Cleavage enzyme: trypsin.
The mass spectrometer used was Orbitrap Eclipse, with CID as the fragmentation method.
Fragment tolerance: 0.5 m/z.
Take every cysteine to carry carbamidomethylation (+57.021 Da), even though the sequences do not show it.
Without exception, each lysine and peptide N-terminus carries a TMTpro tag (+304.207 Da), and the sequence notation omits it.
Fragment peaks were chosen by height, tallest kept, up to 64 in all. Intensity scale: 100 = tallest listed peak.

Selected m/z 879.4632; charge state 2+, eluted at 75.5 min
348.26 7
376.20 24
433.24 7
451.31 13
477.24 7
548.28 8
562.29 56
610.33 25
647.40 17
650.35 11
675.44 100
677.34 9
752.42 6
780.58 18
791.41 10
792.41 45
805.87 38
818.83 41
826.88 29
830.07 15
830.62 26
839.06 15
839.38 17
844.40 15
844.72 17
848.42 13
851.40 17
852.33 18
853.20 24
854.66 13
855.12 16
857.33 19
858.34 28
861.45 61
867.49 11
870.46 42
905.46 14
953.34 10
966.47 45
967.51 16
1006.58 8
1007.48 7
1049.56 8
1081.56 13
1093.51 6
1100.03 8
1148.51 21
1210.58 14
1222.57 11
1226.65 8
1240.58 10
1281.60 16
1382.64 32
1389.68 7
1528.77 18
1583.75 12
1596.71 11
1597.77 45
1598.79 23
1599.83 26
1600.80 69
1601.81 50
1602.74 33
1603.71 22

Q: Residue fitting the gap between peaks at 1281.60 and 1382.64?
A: A residue mass of 101.05, that of threonine (T), matches the observed gap of 101.04.

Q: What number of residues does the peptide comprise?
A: A total of 13 residues.

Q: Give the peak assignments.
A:
m/z 752.42: y6
m/z 966.47: y8
m/z 1081.56: y9
m/z 1210.58: y10
m/z 1281.60: y11
m/z 1382.64: y12
m/z 376.20: b1
m/z 477.24: b2
m/z 548.28: b3
m/z 677.34: b4
m/z 792.41: b5
m/z 905.46: b6
m/z 1006.58: b7
m/z 1093.51: b8
m/z 1222.57: b9
m/z 1583.75: b12
m/z 647.40: y5-H2O
m/z 348.26: a1
m/z 870.46: p-H2O 2+
m/z 967.51: y8 M+1

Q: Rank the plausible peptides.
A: ATAEDLTSETFLR
Confidence in the match: secure, 99%